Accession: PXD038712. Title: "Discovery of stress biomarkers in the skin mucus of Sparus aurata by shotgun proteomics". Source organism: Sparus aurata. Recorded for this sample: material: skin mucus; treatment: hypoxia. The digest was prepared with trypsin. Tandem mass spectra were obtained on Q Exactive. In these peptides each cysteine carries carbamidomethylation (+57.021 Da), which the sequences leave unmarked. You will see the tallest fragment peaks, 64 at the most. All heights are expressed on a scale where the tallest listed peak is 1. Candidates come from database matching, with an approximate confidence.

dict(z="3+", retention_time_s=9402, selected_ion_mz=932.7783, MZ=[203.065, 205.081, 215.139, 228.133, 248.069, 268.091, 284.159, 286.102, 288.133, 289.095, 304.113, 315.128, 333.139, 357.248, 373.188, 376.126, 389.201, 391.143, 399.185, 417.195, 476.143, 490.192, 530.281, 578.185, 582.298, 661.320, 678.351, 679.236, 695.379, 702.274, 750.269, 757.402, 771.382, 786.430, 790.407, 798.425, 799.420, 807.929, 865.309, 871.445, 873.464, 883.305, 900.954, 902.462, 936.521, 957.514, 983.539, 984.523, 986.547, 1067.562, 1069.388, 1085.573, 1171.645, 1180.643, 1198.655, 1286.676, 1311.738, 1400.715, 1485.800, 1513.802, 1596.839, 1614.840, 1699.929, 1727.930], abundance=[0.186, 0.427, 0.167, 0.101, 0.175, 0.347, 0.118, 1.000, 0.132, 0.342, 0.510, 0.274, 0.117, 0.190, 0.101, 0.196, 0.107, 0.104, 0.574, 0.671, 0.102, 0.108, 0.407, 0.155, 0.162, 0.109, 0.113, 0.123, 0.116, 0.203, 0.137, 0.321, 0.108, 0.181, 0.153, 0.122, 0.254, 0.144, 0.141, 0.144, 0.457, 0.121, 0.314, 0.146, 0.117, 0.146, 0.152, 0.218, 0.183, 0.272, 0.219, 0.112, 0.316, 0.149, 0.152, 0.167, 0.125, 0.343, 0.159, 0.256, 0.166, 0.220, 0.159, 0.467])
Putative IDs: {"DSTLIMQLLRDNLTLWTSDSCQAD": "confident"}
Molecular formula: C117H190N32O43S2
Calculated mass: 2795.3106 Da
Matched intensity: 67%
Backbone bonds with an ion: 15 of 23
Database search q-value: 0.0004
Protein: 14-3-3 domain-containing protein (ywhaz, A0A671TNW1)
Residues: 214-237
Observed mass: 2795.313 Da
Peptide ends: one end was not made by the enzyme
Peaks accounted for: 203.065 [b2] | 205.081 [y2] | 215.139 [TL internal] | 228.133 [NL internal] | 248.069 [SC internal] | 286.102 [b3-H2O] | 288.133 [WT internal] | 289.095 [CQ internal] | 304.113 [b3] | 315.128 [y3-H2O] | 333.139 [y3] | 373.188 [IMQ internal] | 376.126 [SCQ internal] | 389.201 [a4] | 391.143 [TSDS internal] | 399.185 [b4-H2O] | 417.195 [b4] | 476.143 [y4-NH3] | 490.192 [WTSD internal] | 530.281 [b5] | 661.320 [b6] | 757.402 [b13++] | 799.420 [b14-NH3++] | 807.929 [b14++] | 883.305 [y8] | 902.462 [b8] | 957.514 [b16++] | 1069.388 [y9] | 1171.645 [b10] | 1286.676 [b11] | 1400.715 [b12] | 1485.800 [a13] | 1513.802 [b13] | 1596.839 [b14-H2O] | 1614.840 [b14] | 1699.929 [a15] | 1727.930 [b15]